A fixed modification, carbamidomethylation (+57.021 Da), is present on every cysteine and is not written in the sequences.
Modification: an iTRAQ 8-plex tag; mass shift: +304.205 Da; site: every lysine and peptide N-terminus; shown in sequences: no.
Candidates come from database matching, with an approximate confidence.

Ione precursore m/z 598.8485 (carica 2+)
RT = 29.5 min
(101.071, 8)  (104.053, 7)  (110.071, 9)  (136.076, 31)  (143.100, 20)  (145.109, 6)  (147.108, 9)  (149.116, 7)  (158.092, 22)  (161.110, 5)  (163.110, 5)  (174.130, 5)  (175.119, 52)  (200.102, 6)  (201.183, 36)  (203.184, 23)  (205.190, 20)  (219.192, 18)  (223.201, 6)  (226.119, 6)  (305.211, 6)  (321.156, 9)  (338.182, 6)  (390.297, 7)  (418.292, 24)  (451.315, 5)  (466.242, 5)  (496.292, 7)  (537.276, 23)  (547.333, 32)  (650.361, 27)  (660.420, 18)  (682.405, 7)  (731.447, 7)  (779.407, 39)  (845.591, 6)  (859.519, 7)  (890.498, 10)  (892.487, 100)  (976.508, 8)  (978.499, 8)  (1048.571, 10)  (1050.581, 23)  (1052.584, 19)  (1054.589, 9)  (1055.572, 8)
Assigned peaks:
y1 +R 175.119
y2 +Y 338.182
y3 +Q 466.242
y4 +A 537.276
y5 +L 650.361
y6 +E 779.407
b1 +L 418.292
b2 +E 547.333
b3 +L 660.420
b4 +A 731.447
b5 +Q 859.519
y1-NH3 158.092
y2-NH3 321.156
a1 390.297
internal AQ 200.102
Imm-Q 101.071
Imm-Y 136.076
tag ion 305.211
Peptide matches:
1) LELAQYR, near certain
Elemental formula: C47[13C]7H89N14[15N]O15
Bond coverage: 6 of 6
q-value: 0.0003
Neutral mass: 1195.682 Da
Order not fixed by the main ion series: none

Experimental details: Digestion protease: trypsin. Spectra from Q Exactive.